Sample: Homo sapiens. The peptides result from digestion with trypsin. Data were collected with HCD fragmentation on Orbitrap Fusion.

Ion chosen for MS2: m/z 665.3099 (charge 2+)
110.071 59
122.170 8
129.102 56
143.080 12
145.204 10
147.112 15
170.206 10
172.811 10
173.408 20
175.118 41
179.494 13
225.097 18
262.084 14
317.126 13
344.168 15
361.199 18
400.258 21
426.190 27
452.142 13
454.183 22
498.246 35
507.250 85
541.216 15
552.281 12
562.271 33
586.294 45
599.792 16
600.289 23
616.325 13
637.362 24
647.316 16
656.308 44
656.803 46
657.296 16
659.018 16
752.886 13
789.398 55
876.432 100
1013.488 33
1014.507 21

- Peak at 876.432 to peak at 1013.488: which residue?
  Spacing 137.056 -> histidine (H), residue mass 137.059.

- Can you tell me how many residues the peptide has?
  It has 11 residues.

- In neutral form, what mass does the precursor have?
  From (m/z − 1.00728) × 2 we get 1328.605 Da.

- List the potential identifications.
  MGQHSSNVQWR [0.99]

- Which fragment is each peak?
  imm H (110.071), y1 (175.118), int(HS) (225.097), b3 (317.126), y2-NH3 (344.168), y2 (361.199), a4 (426.190), b4 (454.183), y8-H2O²⁺ (498.246), y8²⁺ (507.250), b5 (541.216), y9-H2O²⁺ (562.271), y10²⁺ (599.792), y10²⁺ 13C (600.289), precursor-H2O²⁺ (656.308), precursor-NH3²⁺ (656.803), y6 (789.398), y7 (876.432), y8 (1013.488)